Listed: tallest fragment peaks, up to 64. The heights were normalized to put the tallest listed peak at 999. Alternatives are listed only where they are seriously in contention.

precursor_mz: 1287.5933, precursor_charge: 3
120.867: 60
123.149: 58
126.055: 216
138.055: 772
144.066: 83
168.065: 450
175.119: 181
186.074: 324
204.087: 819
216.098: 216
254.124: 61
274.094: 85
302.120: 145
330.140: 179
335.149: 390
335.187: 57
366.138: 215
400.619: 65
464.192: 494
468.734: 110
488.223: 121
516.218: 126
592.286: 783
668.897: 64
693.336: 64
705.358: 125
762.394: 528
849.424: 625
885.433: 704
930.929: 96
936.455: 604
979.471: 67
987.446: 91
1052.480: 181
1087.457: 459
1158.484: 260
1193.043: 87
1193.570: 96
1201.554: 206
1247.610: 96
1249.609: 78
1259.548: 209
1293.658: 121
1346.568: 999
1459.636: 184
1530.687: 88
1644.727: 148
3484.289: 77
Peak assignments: y1 = 175.119; y2 = 335.149; y3 = 464.192; y4 = 592.286; y6 = 762.394; y7 = 849.424; y8 = 936.455; y8++ = 468.734; y9 = 1087.457; y10 = 1158.484; y11 = 1259.548; y12 = 1346.568; y13 = 1459.636; y14 = 1530.687; y15 = 1644.727; b2 = 216.098; b3 = 330.140; b4 = 516.218; b7 = 885.433; b11 = 1293.658; b15++ = 930.929; b17++ = 1052.480; b20++ = 1201.554; b20-NH3++ = 1193.043; a4 = 488.223
Proposed sequence: TNNWVNRPPTLM(+15.99)EQYNEINAISTAC(+47.98)SSGLKEC(+57.02)R (prob. 0.90)
PTMs: oxidation on M12, trioxidation on C25 and carbamidomethylation on C32; Calculated mass: 3859.7564 Da; Share of listed intensity explained: 66%; Cleavages seen: 21 of 32; From protein: Aminopeptidase N (Anpep, P97449); Position in protein: 736-768; Taxon: Mus musculus; Observed mass: 3859.758 Da; Order taken from the database: T1-N2, V5-R7, P8-L11, M12-Y15, N16-E17, G28-L29

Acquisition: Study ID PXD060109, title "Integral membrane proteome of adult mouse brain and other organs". Organism: Mus musculus. Conditions of this sample: genotype: wild type; material: intestine; extract: integral membrane fraction (carbonate-extracted); time: adult. The sample was digested using trypsin.